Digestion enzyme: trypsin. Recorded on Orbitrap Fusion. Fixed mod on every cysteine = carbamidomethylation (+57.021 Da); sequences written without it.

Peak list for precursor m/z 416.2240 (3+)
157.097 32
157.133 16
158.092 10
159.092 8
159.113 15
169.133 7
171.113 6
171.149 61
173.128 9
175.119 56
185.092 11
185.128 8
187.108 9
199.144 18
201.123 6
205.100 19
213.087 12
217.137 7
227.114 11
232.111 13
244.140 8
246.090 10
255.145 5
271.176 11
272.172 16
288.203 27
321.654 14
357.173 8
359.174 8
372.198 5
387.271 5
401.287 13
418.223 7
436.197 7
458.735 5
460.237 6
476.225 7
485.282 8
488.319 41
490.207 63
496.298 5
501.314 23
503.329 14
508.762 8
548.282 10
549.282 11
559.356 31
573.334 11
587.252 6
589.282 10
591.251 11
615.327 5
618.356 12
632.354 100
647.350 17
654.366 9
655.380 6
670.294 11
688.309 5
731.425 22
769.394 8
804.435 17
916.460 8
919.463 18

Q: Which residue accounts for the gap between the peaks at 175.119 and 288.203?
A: The residue mass of leucine or isoleucine (L/I) is 113.084, which matches the gap of 113.084.

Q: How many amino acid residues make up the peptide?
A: The peptide is 11 residues long.

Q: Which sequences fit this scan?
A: SRMDPTASILR
Match probability: 99%
Could also be: none in contention

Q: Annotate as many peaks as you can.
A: 175.119 is y1 +R; 288.203 is y2 +L; 401.287 is y3 +I; 488.319 is y4 +S; 559.356 is y5 +A; 244.140 is b2 +SR; 490.207 is b4 +MD; 688.309 is b6 +PT; 158.092 is y1-NH3; 271.176 is y2-NH3; 227.114 is b2-NH3; 357.173 is b3-H2O; 670.294 is b6-H2O
Further peaks fit a co-eluting peptide: AASVFDSAHLAR, 3+, precursor 415.55. Ions: 496.298 is y4; 654.366 is y6; 769.394 is y7; 916.460 is y8